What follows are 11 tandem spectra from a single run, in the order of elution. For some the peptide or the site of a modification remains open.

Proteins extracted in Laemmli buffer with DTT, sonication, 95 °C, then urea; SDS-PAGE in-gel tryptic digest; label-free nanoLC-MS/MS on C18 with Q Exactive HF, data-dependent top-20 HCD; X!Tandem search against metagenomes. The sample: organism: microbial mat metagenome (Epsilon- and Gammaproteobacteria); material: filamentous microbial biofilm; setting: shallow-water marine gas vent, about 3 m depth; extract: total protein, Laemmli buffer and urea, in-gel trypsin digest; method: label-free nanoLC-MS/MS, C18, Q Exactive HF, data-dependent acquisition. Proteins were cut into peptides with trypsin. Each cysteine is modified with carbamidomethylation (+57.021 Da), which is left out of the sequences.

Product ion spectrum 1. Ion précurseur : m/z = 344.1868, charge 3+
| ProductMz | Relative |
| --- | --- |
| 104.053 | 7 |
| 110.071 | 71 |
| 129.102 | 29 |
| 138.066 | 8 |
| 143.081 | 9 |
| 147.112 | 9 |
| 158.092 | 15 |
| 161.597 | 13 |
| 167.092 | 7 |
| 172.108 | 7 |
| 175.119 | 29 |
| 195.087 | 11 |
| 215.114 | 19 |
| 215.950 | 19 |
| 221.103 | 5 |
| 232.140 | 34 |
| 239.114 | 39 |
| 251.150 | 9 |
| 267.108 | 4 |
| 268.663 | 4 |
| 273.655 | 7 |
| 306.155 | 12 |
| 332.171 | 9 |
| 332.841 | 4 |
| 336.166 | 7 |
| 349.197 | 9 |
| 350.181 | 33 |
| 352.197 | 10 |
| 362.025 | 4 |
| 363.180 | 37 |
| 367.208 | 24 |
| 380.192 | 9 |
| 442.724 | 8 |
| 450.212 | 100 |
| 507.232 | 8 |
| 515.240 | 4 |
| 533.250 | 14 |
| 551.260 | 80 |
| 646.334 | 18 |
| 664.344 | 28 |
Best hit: KTHLTSMGR (high)
Mods: none
Calculated mass: 1029.5389 Da
Cleavages seen: 6 of 8
Assigned peaks:
* 175.119 = y1
* 232.140 = y2
* 363.180 = y3
* 450.212 = y4
* 551.260 = y5
* 664.344 = y6
* 367.208 = b3
* 158.092 = y1-17
* 215.114 = y2-17
* 533.250 = y5-18
* 646.334 = y6-18
* 442.724 = y8-18^2
* 349.197 = b3-18
* 350.181 = b3-17
* 221.103 = internal TH-18
* 239.114 = internal TH
* 251.150 = internal HL
* 352.197 = internal THL
* 104.053 = immonium M
* 110.071 = immonium H

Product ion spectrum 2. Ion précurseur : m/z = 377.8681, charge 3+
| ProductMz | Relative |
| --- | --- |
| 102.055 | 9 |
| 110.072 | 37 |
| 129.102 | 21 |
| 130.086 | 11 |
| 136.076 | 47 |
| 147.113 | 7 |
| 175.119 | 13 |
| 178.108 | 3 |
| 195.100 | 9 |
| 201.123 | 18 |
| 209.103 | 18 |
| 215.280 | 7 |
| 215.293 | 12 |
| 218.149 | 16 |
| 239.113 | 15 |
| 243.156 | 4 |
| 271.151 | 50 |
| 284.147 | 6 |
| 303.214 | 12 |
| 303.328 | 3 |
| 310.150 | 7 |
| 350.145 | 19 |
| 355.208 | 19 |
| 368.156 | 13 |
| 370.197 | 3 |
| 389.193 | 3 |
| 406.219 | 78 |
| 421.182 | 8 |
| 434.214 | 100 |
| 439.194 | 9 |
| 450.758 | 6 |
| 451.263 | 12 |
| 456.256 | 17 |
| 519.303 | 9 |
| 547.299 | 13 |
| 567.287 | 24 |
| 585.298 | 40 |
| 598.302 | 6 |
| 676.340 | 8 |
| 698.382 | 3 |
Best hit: RNYIETHAK (high)
Mods: none
Calculated mass: 1130.5833 Da
Cleavages seen: 7 of 8
Assigned peaks:
* 147.113 = y1
* 218.149 = y2
* 355.208 = y3
* 178.108 = y3^2
* 456.256 = y4
* 585.298 = y5
* 698.382 = y6
* 271.151 = b2
* 434.214 = b3
* 547.299 = b4
* 676.340 = b5
* 389.193 = b6^2
* 129.102 = y1-18
* 130.086 = y1-17
* 201.123 = y2-17
* 567.287 = y5-18
* 284.147 = y5-18^2
* 243.156 = a2
* 406.219 = a3
* 519.303 = a4
* 209.103 = internal HA
* 239.113 = internal TH
* 310.150 = internal THA
* 350.145 = internal ETH-18
* 368.156 = internal ETH
* 439.194 = internal ETHA
* 102.055 = immonium E
* 110.072 = immonium H
* 136.076 = immonium Y

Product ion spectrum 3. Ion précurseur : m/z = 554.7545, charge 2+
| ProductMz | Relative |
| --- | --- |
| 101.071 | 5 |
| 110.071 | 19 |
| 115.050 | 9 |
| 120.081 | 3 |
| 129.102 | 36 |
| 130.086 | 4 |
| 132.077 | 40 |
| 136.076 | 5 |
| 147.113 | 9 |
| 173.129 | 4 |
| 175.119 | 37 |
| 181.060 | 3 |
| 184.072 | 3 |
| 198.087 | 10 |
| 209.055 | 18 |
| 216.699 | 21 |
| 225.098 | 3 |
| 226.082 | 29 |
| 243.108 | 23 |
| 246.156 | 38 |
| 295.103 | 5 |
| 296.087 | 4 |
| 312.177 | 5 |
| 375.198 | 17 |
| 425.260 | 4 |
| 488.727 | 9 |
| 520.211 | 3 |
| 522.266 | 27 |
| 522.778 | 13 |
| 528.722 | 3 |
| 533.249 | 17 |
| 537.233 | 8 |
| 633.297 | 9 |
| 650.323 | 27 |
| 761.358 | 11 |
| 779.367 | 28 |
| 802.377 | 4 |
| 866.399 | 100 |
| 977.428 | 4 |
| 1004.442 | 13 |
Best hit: NQSEQFEAR (high)
Mods: none
Calculated mass: 1107.4945 Da
Cleavages seen: 7 of 8
Assigned peaks:
* 175.119 = y1
* 246.156 = y2
* 375.198 = y3
* 522.266 = y4
* 650.323 = y5
* 779.367 = y6
* 866.399 = y7
* 243.108 = b2
* 633.297 = y5-17
* 761.358 = y6-18
* 977.428 = y8-17
* 488.727 = y8-18^2
* 225.098 = b2-18
* 226.082 = b2-17
* 101.071 = immonium Q
* 120.081 = immonium F

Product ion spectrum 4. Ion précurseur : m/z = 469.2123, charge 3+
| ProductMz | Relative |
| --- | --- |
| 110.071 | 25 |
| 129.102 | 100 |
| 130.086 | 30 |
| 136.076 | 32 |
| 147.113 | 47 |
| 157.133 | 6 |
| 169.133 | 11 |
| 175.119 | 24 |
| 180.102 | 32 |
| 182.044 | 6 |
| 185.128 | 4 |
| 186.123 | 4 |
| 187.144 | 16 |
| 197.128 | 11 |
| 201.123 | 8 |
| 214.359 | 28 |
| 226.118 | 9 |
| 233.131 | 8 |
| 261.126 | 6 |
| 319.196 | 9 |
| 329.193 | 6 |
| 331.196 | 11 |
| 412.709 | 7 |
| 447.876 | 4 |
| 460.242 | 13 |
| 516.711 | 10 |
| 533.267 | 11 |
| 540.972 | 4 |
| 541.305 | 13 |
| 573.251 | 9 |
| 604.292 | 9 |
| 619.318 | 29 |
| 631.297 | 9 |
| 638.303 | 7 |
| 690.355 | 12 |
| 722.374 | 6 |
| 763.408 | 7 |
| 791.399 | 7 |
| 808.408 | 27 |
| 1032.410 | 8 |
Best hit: LM[+15.9949]IDCSHANSNK (fairly high)
Mods: oxidation on M2
Calculated mass: 1404.6126 Da
Cleavages seen: 4 of 11
Assigned peaks:
* 147.113 = y1
* 533.267 = y5
* 1032.410 = y9
* 516.711 = y9^2
* 261.126 = b2
* 129.102 = y1-18
* 130.086 = y1-17
* 197.128 = b2-64
* 233.131 = a2
* 447.876 = p-64^3
* 110.071 = immonium H

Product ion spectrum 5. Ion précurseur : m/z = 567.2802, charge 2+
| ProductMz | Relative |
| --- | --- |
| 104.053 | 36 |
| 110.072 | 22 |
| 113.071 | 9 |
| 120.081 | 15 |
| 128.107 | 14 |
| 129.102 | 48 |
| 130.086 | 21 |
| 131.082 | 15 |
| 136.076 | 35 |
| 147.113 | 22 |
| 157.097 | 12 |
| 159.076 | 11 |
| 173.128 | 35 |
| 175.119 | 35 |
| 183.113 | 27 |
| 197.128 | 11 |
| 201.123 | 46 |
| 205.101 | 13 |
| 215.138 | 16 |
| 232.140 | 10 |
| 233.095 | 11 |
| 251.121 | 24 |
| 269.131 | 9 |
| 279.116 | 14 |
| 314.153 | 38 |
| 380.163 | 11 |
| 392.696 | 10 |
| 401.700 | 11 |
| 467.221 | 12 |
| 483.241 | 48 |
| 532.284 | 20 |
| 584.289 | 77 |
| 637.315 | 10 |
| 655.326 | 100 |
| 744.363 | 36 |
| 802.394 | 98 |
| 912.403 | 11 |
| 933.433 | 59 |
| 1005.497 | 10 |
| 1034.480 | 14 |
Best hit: VTMFATGGHGR (high)
Mods: none
Calculated mass: 1132.5448 Da
Cleavages seen: 8 of 10
Assigned peaks:
* 175.119 = y1
* 232.140 = y2
* 483.241 = y5
* 584.289 = y6
* 655.326 = y7
* 802.394 = y8
* 401.700 = y8^2
* 933.433 = y9
* 467.221 = y9^2
* 1034.480 = y10
* 201.123 = b2
* 637.315 = y7-18
* 392.696 = y8-18^2
* 183.113 = b2-18
* 314.153 = b3-18
* 173.128 = a2
* 131.082 = internal TG-28
* 159.076 = internal TG
* 205.101 = internal TM-28
* 233.095 = internal TM
* 251.121 = internal MF-28
* 279.116 = internal MF
* 380.163 = internal TMF
* 104.053 = immonium M
* 110.072 = immonium H
* 120.081 = immonium F

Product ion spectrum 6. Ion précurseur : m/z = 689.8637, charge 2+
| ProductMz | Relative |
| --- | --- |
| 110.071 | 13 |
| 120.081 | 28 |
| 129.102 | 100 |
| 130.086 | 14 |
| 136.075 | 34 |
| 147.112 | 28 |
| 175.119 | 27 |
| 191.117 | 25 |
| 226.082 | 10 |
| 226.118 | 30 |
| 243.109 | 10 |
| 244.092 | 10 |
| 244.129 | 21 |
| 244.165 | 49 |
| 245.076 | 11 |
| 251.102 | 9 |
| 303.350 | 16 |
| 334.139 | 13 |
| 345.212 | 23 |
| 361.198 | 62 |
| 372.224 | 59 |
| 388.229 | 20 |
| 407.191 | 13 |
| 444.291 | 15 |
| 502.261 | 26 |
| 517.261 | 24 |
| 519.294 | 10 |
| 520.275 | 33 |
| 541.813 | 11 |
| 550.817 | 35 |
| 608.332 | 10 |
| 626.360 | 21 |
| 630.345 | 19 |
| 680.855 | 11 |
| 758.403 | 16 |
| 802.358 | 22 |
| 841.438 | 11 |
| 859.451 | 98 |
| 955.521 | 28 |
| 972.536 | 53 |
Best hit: YDKLTQLGDTPK (high)
Mods: none
Calculated mass: 1377.7140 Da
Cleavages seen: 10 of 11
Assigned peaks:
* 147.112 = y1
* 244.165 = y2
* 345.212 = y3
* 517.261 = y5
* 630.345 = y6
* 758.403 = y7
* 859.451 = y8
* 972.536 = y9
* 550.817 = y10^2
* 608.332 = y11^2
* 407.191 = b3
* 520.275 = b4
* 129.102 = y1-18
* 130.086 = y1-17
* 841.438 = y8-18
* 541.813 = y10-18^2
* 502.261 = b4-18
* 251.102 = a2
* 680.855 = p-18^2
* 244.129 = internal DK
* 136.075 = immonium Y

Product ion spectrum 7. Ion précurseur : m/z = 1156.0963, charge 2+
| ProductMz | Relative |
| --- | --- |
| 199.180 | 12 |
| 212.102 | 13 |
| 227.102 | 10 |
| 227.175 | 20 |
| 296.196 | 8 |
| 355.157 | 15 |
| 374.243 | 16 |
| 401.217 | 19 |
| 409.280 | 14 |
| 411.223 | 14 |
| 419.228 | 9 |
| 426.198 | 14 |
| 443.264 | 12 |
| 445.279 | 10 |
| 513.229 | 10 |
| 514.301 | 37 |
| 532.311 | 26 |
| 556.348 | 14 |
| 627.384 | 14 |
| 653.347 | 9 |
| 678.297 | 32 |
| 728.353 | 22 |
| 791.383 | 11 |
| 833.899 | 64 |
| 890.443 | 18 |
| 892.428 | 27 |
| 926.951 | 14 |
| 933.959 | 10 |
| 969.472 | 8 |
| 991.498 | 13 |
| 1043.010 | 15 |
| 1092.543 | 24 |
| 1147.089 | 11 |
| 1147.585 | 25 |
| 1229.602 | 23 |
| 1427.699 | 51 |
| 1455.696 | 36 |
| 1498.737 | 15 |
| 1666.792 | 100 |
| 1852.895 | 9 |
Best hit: IIFASLPNPEHTVTIGTAGCGR (high)
Mods: only the fixed ones
Calculated mass: 2310.1791 Da
Cleavages seen: 12 of 21
Assigned peaks:
* 678.297 = y7
* 791.383 = y8
* 892.428 = y9
* 991.498 = y10
* 1092.543 = y11
* 1229.602 = y12
* 1455.696 = y14
* 728.353 = y14^2
* 1666.792 = y16
* 833.899 = y16^2
* 890.443 = y17^2
* 933.959 = y18^2
* 969.472 = y19^2
* 1043.010 = y20^2
* 227.175 = b2
* 374.243 = b3
* 445.279 = b4
* 532.311 = b5
* 514.301 = b5-18
* 627.384 = b6-18
* 199.180 = a2
* 1147.089 = p-18^2
* 1147.585 = p-17^2
* 212.102 = internal PN
* 227.102 = internal PE
* 419.228 = internal IFAS

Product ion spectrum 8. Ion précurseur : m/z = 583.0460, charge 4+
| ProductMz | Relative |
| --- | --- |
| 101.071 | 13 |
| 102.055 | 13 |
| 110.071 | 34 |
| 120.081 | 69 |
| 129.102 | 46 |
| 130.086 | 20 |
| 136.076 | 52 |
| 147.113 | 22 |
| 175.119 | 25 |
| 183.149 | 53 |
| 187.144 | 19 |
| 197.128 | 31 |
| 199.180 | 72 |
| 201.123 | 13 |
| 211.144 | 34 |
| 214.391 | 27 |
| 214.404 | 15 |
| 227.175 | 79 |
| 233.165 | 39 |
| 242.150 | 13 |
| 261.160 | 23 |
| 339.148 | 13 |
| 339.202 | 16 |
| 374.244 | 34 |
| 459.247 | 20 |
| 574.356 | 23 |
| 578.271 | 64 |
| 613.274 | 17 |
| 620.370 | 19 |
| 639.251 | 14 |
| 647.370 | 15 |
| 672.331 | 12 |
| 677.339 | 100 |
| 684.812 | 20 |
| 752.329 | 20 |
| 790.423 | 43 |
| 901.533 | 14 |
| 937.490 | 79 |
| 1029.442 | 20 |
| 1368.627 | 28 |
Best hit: ITTPLQIGHPLEYYEDHFR (low)
Assigned peaks:
* 175.119 = y1
* 459.247 = y3
* 1029.442 = y7
* 1368.627 = y10
* 684.812 = y10^2
* 197.128 = b2-18
* 187.144 = a2
* 339.202 = internal PLQ
* 101.071 = immonium Q
* 102.055 = immonium E
* 110.071 = immonium H
* 120.081 = immonium F
* 136.076 = immonium Y

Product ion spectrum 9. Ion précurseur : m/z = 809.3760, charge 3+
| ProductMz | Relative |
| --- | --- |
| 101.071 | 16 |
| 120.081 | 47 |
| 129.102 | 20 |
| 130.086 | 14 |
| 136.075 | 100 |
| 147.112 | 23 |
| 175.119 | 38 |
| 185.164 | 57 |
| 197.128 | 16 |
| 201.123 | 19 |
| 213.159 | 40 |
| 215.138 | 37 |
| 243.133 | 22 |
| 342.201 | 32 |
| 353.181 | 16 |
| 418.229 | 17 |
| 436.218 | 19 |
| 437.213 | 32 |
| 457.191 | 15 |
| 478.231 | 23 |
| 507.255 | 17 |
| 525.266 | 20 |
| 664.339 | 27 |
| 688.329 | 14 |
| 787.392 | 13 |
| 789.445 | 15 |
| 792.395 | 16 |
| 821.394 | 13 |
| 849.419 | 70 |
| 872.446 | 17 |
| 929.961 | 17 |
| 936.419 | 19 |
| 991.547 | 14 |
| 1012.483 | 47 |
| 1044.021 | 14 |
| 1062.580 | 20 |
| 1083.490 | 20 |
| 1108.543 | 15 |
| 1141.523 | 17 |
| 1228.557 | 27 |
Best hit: EIQTAYLESYSEYGQNIFDR (low) / EIQTAYLESYSEYGQNLFDR (very low)
Leucine and isoleucine cannot be told apart here.
Assigned peaks under the best match:
* 175.119 = y1
* 437.213 = y3
* 664.339 = y5
* 792.395 = y6
* 849.419 = y7
* 1012.483 = y8
* 1141.523 = y9
* 1228.557 = y10
* 243.133 = b2
* 1083.490 = y18-18^2
* 353.181 = b3-18
* 525.266 = b5-18
* 688.329 = b6-18
* 215.138 = a2
* 101.071 = immonium Q
* 120.081 = immonium F
* 136.075 = immonium Y

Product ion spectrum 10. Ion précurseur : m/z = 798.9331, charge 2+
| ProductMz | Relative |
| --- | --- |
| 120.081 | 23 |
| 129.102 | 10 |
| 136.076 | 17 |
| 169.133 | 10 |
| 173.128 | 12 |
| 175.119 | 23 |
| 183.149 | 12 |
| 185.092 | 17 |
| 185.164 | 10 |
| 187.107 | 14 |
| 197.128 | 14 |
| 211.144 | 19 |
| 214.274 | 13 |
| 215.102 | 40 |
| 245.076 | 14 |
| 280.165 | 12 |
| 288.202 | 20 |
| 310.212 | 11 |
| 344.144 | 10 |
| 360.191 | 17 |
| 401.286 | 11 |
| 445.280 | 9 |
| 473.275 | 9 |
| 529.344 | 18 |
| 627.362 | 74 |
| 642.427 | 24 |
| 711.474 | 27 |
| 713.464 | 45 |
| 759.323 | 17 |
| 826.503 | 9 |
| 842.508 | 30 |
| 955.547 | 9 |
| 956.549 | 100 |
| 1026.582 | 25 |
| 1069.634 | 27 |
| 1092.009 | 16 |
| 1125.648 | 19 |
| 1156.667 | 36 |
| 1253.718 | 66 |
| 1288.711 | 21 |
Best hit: VDEPSINEALQILR (high)
Mods: none
Calculated mass: 1595.8519 Da
Cleavages seen: 12 of 13
Assigned peaks:
* 175.119 = y1
* 288.202 = y2
* 401.286 = y3
* 529.344 = y4
* 642.427 = y5
* 713.464 = y6
* 842.508 = y7
* 956.549 = y8
* 1069.634 = y9
* 1156.667 = y10
* 1253.718 = y11
* 627.362 = y11^2
* 215.102 = b2
* 344.144 = b3
* 187.107 = a2
* 185.092 = internal PS
* 245.076 = internal DE

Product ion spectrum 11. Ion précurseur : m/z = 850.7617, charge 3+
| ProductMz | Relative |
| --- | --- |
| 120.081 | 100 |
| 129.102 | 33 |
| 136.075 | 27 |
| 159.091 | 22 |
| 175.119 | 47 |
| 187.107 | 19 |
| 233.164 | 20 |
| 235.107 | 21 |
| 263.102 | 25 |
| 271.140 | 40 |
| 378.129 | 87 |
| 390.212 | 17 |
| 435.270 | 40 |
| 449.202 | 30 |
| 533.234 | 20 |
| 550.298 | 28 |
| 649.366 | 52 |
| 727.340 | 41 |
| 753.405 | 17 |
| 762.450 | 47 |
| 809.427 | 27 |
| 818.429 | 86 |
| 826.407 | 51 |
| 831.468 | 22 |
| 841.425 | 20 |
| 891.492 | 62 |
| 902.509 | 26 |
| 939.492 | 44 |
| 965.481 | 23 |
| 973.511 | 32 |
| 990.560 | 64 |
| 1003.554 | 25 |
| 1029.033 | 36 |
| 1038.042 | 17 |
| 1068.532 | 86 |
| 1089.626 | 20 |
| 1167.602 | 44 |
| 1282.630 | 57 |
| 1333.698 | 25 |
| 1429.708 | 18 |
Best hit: FDDVQGVQEAKDEVVEIVDFLR (high)
Mods: none
Calculated mass: 2549.2649 Da
Cleavages seen: 12 of 21
Assigned peaks:
* 175.119 = y1
* 435.270 = y3
* 550.298 = y4
* 649.366 = y5
* 762.450 = y6
* 891.492 = y7
* 990.560 = y8
* 1089.626 = y9
* 1333.698 = y11
* 973.511 = y17^2
* 263.102 = b2
* 378.129 = b3
* 1029.033 = y18-17^2
* 235.107 = a2
* 120.081 = immonium F